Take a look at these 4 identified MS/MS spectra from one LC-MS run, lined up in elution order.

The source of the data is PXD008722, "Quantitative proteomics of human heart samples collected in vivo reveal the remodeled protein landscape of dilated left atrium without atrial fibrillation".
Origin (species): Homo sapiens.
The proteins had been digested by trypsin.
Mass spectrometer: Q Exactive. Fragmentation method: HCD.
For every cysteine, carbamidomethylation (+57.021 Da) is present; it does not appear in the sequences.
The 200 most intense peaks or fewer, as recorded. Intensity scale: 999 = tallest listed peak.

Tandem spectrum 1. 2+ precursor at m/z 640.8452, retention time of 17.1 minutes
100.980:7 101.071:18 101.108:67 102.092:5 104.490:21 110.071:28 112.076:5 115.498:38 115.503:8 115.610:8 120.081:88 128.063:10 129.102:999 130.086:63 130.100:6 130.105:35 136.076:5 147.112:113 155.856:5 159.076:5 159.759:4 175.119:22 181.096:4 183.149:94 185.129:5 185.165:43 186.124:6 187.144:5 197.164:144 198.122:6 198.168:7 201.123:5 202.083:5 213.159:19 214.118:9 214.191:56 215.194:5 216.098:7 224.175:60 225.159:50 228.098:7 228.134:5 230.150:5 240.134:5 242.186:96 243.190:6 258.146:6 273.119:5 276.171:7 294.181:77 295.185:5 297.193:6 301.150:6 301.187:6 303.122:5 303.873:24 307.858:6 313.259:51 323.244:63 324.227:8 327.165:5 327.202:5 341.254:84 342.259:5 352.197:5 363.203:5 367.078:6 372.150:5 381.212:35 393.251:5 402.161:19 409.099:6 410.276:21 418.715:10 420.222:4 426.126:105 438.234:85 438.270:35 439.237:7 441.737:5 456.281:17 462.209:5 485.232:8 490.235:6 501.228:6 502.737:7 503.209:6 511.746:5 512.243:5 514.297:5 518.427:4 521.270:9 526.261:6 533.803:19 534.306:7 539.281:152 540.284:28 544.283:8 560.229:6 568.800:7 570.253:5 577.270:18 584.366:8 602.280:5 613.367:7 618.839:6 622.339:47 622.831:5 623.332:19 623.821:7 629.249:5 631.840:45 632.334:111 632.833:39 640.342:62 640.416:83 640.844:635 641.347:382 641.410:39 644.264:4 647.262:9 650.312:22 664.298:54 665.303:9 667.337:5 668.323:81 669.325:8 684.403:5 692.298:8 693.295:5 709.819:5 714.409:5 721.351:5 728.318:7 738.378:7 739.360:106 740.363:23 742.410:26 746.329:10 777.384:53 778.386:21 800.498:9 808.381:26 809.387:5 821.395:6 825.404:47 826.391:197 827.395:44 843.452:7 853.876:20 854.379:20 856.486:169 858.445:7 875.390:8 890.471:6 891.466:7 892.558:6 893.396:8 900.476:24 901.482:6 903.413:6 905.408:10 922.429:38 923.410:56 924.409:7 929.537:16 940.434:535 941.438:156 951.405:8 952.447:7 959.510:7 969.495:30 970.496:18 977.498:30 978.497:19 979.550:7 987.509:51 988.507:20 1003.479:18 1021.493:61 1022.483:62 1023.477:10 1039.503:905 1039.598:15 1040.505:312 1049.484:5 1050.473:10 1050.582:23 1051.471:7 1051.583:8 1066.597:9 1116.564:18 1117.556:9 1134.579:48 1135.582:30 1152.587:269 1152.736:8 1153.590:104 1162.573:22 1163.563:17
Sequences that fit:
  KIVNSAQ[+0.9840]TGSFK (99%)
PTMs: deamidation on Q7 | Elemental formula: C56H93N15O19 | Error: -1.1 ppm | Matched intensity: 78% | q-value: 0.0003 | Source protein: ATP synthase F(0) complex subunit g, mitochondrial (ATP5MG, O75964) | Protein's organism: Homo sapiens | Observed mass: 1279.676 Da
Fragment ions: a1 = 101.108 | imm(F) = 120.081 | y1-H2O = 129.102 | y1-NH3 = 130.086 | y1-H2O isotope = 130.105 | y1 = 147.112 | internal SA = 159.076 | internal IV-CO = 185.165 | internal VN-CO = 186.124 | internal NS = 202.083 | internal IV = 213.159 | internal VN = 214.118 | a2 = 214.191 | a2 isotope = 215.194 | b2-H2O = 224.175 | b2-NH3 = 225.159 | b2 = 242.186 | b2 isotope = 243.190 | internal NSA = 273.119 | y2-H2O = 276.171 | y2 = 294.181 | y2 isotope = 295.185 | internal VNS = 301.150 | a3 = 313.259 | b3-H2O = 323.244 | b3-NH3 = 324.227 | internal IVN = 327.202 | b3 = 341.254 | b3 isotope = 342.259 | y3-H2O = 363.203 | y3 = 381.212 | internal NSAQ[+0.9840] = 402.161 | y4-H2O = 420.222 | y4 = 438.234 | b4-NH3 = 438.270 | y4 isotope = 439.237 | b9-H2O 2+ = 441.737 | y9-NH3 2+ = 462.209 | y10-NH3 2+ = 511.746 | y10-NH3 2+ isotope = 512.243 | y5-H2O = 521.270 | y5 = 539.281 | y5 isotope = 540.284 | b6 = 613.367 | prec-H2O 2+ = 631.840 | prec-NH3 2+ = 632.334 | prec-NH3 2+ isotope = 632.833 | prec 2+ = 640.844 | prec 2+ isotope = 641.347 | y6-H2O = 650.312 | y6 = 668.323 | y6 isotope = 669.325 | a7 = 714.409 | y7-H2O = 721.351 | y7 = 739.360 | y7 isotope = 740.363 | b7 = 742.410 | y8-H2O = 808.381 | y8-H2O isotope = 809.387 | y8 = 826.391 | y8 isotope = 827.395 | b8 = 843.452 | b9 = 900.476 | b9 isotope = 901.482 | y9-H2O = 922.429 | y9-NH3 = 923.410 | y9-NH3 isotope = 924.409 | y9 = 940.434 | y9 isotope = 941.438 | a10 = 959.510 | b10-H2O = 969.495 | b10-H2O isotope = 970.496 | b10 = 987.509 | b10 isotope = 988.507 | y10-H2O = 1021.493 | y10-NH3 = 1022.483 | y10 = 1039.503 | y10 isotope = 1040.505 | b11-H2O = 1116.564 | b11 = 1134.579 | b11 isotope = 1135.582 | y11 = 1152.587 | y11 isotope = 1153.590

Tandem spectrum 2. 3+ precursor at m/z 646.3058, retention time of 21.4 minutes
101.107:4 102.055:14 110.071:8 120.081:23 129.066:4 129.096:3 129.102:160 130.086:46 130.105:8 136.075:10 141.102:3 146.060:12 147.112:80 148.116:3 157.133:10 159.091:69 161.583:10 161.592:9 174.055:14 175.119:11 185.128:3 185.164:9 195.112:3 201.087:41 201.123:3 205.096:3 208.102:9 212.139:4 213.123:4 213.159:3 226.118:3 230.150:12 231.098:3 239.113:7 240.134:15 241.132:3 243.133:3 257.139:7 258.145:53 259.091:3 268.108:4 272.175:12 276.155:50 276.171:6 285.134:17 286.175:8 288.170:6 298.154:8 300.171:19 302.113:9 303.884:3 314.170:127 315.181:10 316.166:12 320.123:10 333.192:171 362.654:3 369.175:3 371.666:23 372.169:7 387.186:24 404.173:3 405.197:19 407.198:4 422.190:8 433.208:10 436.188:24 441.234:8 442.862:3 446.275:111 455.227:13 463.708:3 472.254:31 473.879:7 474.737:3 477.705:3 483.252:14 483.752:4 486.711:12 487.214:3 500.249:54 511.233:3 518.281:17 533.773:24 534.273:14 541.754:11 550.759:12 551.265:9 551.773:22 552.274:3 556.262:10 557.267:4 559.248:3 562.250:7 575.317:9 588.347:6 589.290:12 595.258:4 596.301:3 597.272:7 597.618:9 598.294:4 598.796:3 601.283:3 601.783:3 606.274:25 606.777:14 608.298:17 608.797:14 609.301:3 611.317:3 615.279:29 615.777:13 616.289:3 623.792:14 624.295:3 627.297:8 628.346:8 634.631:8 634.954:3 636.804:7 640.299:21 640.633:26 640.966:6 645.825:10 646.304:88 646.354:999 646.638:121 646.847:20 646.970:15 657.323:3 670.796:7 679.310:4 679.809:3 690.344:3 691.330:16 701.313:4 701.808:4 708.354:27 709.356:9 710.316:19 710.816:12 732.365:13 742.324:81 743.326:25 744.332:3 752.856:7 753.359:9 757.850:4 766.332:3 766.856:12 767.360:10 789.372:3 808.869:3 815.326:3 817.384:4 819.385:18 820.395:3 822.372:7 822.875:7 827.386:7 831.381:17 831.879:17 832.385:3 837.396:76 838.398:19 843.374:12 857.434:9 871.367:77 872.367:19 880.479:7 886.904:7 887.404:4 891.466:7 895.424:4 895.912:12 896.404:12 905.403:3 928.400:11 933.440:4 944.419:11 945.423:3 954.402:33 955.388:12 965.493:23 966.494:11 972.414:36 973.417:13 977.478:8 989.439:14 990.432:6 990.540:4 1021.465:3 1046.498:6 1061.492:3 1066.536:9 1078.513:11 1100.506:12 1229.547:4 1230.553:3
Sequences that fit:
  FHRDADETKEW[+3.9949]IEEK (90%)
PTMs: oxidation to kynurenine on W11 | Elemental formula: C84H125N23O30 | Error: -0.4 ppm | Matched intensity: 46% | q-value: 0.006 | Source protein: Spectrin alpha chain, non-erythrocytic 1 (SPTAN1, Q13813) | Protein's organism: Homo sapiens | Observed mass: 1935.896 Da
Fragment ions: imm(K) = 101.107 | imm(E) = 102.055 | imm(H) = 110.071 | imm(F) = 120.081 | y1-H2O = 129.102 | y1-NH3 = 130.086 | y1-H2O isotope = 130.105 | y1 = 147.112 | y1 isotope = 148.116 | imm(W) = 159.091 | internal TK-H2O = 212.139 | internal TK = 230.150 | internal ET = 231.098 | internal IE = 243.133 | a2 = 257.139 | y2-H2O = 258.145 | internal EE = 259.091 | y2 = 276.155 | b2 = 285.134 | internal EW[+3.9949]-H2O = 302.113 | internal EW[+3.9949] = 320.123 | b6 2+ = 371.666 | b6 2+ isotope = 372.169 | y3-H2O = 387.186 | y3 = 405.197 | internal EW[+3.9949]I = 433.208 | b7 2+ = 436.188 | b3 = 441.234 | y7-NH3 2+ = 474.737 | b8-H2O 2+ = 477.705 | y7 2+ = 483.252 | y7 2+ isotope = 483.752 | b8 2+ = 486.711 | b8 2+ isotope = 487.214 | y4 = 518.281 | y8 2+ = 533.773 | y8 2+ isotope = 534.273 | b9-H2O 2+ = 541.754 | b9 2+ = 550.759 | b9 2+ isotope = 551.265 | b4 = 556.262 | b4 isotope = 557.267 | internal EW[+3.9949]IE = 562.250 | y9-H2O 2+ = 589.290 | y9 2+ = 598.294 | y9 2+ isotope = 598.796 | b10-H2O 2+ = 606.274 | b10-H2O 2+ isotope = 606.777 | b10 2+ = 615.279 | b10 2+ isotope = 615.777 | b5 = 627.297 | prec-H2O 3+ = 640.299 | prec-H2O 3+ isotope = 640.633 | prec-H2O 3+ 2nd isotope = 640.966 | prec 3+ = 646.304 | prec 3+ isotope = 646.638 | prec 3+ 2nd isotope = 646.970 | y5-H2O = 690.344 | y11 2+ = 691.330 | b11-H2O 2+ = 701.313 | y5 = 708.354 | y5 isotope = 709.356 | b11 2+ = 710.316 | b11 2+ isotope = 710.816 | b6 = 742.324 | b6 isotope = 743.326 | b6 2nd isotope = 744.332 | b12-H2O 2+ = 757.850 | b12 2+ = 766.856 | b12 2+ isotope = 767.360 | y6-H2O = 819.385 | y6-H2O isotope = 820.395 | b13-H2O 2+ = 822.372 | b13-H2O 2+ isotope = 822.875 | b13 2+ = 831.381 | b13 2+ isotope = 831.879 | b13 2+ 2nd isotope = 832.385 | y6 = 837.396 | y6 isotope = 838.398 | a7 = 843.374 | b7 = 871.367 | b7 isotope = 872.367 | y14 2+ = 895.424 | a8 = 944.419 | a8 isotope = 945.423 | b8-H2O = 954.402 | b8-NH3 = 955.388 | y7 = 965.493 | y7 isotope = 966.494 | b8 = 972.414 | b8 isotope = 973.417 | y8 = 1066.536 | b9 = 1100.506 | b10 = 1229.547 | b10 isotope = 1230.553

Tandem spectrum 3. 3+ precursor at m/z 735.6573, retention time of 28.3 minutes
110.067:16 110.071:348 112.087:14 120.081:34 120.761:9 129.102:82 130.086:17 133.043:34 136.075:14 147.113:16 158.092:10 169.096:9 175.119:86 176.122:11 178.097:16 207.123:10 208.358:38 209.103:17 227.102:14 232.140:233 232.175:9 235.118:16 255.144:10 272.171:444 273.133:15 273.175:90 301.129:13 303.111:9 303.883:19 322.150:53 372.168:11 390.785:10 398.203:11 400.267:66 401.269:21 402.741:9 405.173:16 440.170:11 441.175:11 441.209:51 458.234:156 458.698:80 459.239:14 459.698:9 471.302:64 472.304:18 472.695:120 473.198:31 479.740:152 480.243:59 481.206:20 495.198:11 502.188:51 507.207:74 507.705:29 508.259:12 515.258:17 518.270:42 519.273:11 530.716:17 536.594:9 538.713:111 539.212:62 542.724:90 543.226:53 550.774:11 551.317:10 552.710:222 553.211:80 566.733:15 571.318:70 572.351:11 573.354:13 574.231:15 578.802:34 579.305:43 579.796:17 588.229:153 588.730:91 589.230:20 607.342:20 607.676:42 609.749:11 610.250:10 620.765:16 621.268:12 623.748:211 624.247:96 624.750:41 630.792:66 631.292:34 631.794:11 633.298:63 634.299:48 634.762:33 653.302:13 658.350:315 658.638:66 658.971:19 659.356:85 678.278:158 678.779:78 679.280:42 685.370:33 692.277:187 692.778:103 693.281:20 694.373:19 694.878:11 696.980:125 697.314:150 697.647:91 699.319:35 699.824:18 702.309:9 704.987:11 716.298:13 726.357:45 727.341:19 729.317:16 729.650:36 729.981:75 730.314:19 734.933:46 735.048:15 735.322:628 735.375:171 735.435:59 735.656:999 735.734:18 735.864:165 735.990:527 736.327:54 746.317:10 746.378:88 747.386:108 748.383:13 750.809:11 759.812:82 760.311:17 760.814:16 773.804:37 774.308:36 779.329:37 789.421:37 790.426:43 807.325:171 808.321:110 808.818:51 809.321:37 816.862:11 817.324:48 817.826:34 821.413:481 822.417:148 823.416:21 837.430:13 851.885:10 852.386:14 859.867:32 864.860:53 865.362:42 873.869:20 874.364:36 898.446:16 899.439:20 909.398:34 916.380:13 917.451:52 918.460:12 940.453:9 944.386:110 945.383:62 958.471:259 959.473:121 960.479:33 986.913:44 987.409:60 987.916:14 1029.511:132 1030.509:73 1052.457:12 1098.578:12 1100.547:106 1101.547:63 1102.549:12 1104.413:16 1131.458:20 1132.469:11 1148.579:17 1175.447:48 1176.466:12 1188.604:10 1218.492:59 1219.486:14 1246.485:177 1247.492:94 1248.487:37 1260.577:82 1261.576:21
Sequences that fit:
  DDRDASFHCAAHYSLPEGR isolated at M+1 (99%)
PTMs: only the fixed ones | Elemental formula: C92H134N30O32S | Matched intensity: 71% | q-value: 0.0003 | Source protein: Basal cell adhesion molecule (BCAM, P50895) | Protein's organism: Homo sapiens | Observed mass: 2203.950 Da (M+1 peak)
Fragment ions: imm(H) = 110.071 | imm(R-NH3) = 112.087 | imm(F) = 120.081 | imm(C(cam)) = 133.043 | imm(Y) = 136.075 | y1-NH3 = 158.092 | y1 = 175.119 | y1 isotope = 176.122 | internal AH = 209.103 | internal PE = 227.102 | y2 = 232.140 | internal HY-CO = 273.133 | internal HY = 301.129 | internal CAA = 303.111 | internal SFH = 372.168 | internal HCAA = 440.170 | y4-NH3 = 441.209 | y4 = 458.234 | y4 isotope = 459.239 | b8 2+ = 472.695 | b8 2+ isotope = 473.198 | y8 2+ = 479.740 | y8 2+ isotope = 480.243 | b4 = 502.188 | y9 2+ = 515.258 | y10 2+ = 550.774 | b9 2+ = 552.710 | b9 2+ isotope = 553.211 | y5 = 571.318 | b10 2+ = 588.229 | b10 2+ isotope = 588.730 | b10 2+ 2nd isotope = 589.230 | b11 2+ = 623.748 | b11 2+ isotope = 624.247 | b11 2+ 2nd isotope = 624.750 | y11 2+ = 630.792 | y11 2+ isotope = 631.292 | y11 2+ 2nd isotope = 631.794 | y6 = 658.350 | y17 3+ = 658.638 | y17 3+ isotope = 658.971 | y6 isotope = 659.356 | b12 2+ = 692.277 | b12 2+ isotope = 692.778 | b12 2+ 2nd isotope = 693.281 | y18 3+ = 696.980 | y18 3+ isotope = 697.314 | y18 3+ 2nd isotope = 697.647 | y12 2+ = 699.319 | y12 2+ isotope = 699.824 | prec-H2O 3+ = 729.317 | prec-NH3 3+ = 729.650 | prec-NH3 3+ isotope = 729.981 | prec-NH3 3+ 2nd isotope = 730.314 | prec 3+ = 735.322 | prec 3+ isotope = 735.656 | prec 3+ 2nd isotope = 735.990 | prec 3+ 3rd isotope = 736.327 | b13 2+ = 773.804 | b13 2+ isotope = 774.308 | a7 = 779.329 | b7 = 807.325 | b7 isotope = 808.321 | b7 2nd isotope = 809.321 | b14 2+ = 817.324 | b14 2+ isotope = 817.826 | y7 = 821.413 | y7 isotope = 822.417 | y7 2nd isotope = 823.416 | y15 2+ = 851.885 | y15 2+ isotope = 852.386 | b15-H2O 2+ = 864.860 | b15-H2O 2+ isotope = 865.362 | b15 2+ = 873.869 | b15 2+ isotope = 874.364 | y16 2+ = 909.398 | y8-H2O = 940.453 | b8 = 944.386 | b8 isotope = 945.383 | y8 = 958.471 | y8 isotope = 959.473 | y8 2nd isotope = 960.479 | b17 2+ = 986.913 | b17 2+ isotope = 987.409 | b17 2+ 2nd isotope = 987.916 | y9 = 1029.511 | y9 isotope = 1030.509 | y10 = 1100.547 | y10 isotope = 1101.547 | y10 2nd isotope = 1102.549 | b9 = 1104.413 | b10 = 1175.447 | a11 = 1218.492 | a11 isotope = 1219.486 | b11 = 1246.485 | b11 isotope = 1247.492 | b11 2nd isotope = 1248.487 | y11 = 1260.577 | y11 isotope = 1261.576

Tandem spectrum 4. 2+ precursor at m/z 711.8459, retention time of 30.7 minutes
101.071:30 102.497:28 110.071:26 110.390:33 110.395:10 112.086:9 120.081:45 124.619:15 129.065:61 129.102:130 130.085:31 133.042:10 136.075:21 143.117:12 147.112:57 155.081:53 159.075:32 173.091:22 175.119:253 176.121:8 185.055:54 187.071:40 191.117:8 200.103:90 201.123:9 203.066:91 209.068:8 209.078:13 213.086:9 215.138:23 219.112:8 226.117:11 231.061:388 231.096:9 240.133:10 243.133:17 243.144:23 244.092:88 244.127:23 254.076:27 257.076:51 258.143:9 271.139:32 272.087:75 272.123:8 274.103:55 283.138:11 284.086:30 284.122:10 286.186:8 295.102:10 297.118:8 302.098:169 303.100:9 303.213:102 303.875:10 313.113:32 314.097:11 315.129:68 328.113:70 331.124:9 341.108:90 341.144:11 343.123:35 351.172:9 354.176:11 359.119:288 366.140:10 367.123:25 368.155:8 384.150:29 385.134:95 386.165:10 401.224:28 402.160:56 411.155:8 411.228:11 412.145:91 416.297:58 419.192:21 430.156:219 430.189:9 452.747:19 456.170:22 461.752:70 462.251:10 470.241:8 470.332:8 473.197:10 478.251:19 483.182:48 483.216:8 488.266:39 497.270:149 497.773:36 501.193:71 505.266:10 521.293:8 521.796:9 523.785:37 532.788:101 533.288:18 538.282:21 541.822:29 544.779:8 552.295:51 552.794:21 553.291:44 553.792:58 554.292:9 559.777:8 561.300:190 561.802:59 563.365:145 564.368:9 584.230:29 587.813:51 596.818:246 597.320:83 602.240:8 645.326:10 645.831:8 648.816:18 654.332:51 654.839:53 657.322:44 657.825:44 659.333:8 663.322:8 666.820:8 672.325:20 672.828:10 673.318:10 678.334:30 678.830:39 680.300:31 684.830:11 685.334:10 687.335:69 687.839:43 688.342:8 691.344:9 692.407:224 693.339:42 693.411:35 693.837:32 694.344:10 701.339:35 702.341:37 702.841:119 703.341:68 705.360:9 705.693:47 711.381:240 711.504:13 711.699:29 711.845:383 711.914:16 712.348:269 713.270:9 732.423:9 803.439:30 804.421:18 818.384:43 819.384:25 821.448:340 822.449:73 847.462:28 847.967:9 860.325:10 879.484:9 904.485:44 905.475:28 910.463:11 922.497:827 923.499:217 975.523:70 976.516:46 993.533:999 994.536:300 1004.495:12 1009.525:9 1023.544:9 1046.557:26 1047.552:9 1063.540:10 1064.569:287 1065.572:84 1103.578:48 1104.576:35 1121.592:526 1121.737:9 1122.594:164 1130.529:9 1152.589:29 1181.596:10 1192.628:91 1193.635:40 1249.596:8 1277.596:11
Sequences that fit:
  DN[+0.9840]AGAATEEFIKR (99%)
PTMs: deamidation on N2 | Elemental formula: C60H95N17O23 | Error: -1.0 ppm | Matched intensity: 78% | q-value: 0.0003 | Source protein: Fructose-bisphosphate aldolase C (ALDOC, P09972) | Protein's organism: Homo sapiens | Observed mass: 1421.677 Da
Fragment ions: internal AG-CO = 101.071 | imm(R-NH3) = 112.086 | imm(F) = 120.081 | internal AG = 129.065 | internal AT-H2O = 155.081 | internal N[+0.9840]A-CO = 159.075 | internal AT = 173.091 | y1 = 175.119 | y1 isotope = 176.121 | internal N[+0.9840]A = 187.071 | internal AGA = 200.103 | a2 = 203.066 | internal TE-H2O = 213.086 | internal AAT-H2O = 226.117 | b2 = 231.061 | internal TE = 231.096 | internal N[+0.9840]AG = 244.092 | internal AAT = 244.127 | internal AGAA = 271.139 | a3 = 274.103 | b3-H2O = 284.086 | y2-NH3 = 286.186 | b3 = 302.098 | b3 isotope = 303.100 | y2 = 303.213 | internal N[+0.9840]AGA = 315.129 | a4 = 331.124 | b4-H2O = 341.108 | b4 = 359.119 | a5 = 402.160 | y6 2+ = 411.228 | b5-H2O = 412.145 | y3 = 416.297 | b5 = 430.156 | y7-H2O 2+ = 452.747 | y7 2+ = 461.752 | y7 2+ isotope = 462.251 | a6 = 473.197 | b6-H2O = 483.182 | y8-H2O 2+ = 488.266 | y8 2+ = 497.270 | y8 2+ isotope = 497.773 | b6 = 501.193 | y9-H2O 2+ = 523.785 | y9 2+ = 532.788 | y9 2+ isotope = 533.288 | y10-H2O 2+ = 552.295 | y10-H2O 2+ isotope = 552.794 | y10 2+ = 561.300 | y10 2+ isotope = 561.802 | y4 = 563.365 | y4 isotope = 564.368 | b7-H2O = 584.230 | y11-H2O 2+ = 587.813 | y11 2+ = 596.818 | y11 2+ isotope = 597.320 | b7 = 602.240 | y12-H2O 2+ = 645.326 | y12-H2O 2+ isotope = 645.831 | y12 2+ = 654.332 | y12 2+ isotope = 654.839 | y5 = 692.407 | y5 isotope = 693.411 | prec-H2O 2+ = 702.841 | prec-H2O 2+ isotope = 703.341 | prec 2+ = 711.845 | prec 2+ isotope = 712.348 | y6-H2O = 803.439 | y6-NH3 = 804.421 | y6 = 821.448 | y6 isotope = 822.449 | b9 = 860.325 | y7-H2O = 904.485 | y7-NH3 = 905.475 | y7 = 922.497 | y7 isotope = 923.499 | y8-H2O = 975.523 | y8 = 993.533 | y8 isotope = 994.536 | y9-H2O = 1046.557 | y9-H2O isotope = 1047.552 | y9 = 1064.569 | y9 isotope = 1065.572 | y10-H2O = 1103.578 | y10-H2O isotope = 1104.576 | y10 = 1121.592 | y10 isotope = 1122.594 | y11 = 1192.628 | y11 isotope = 1193.635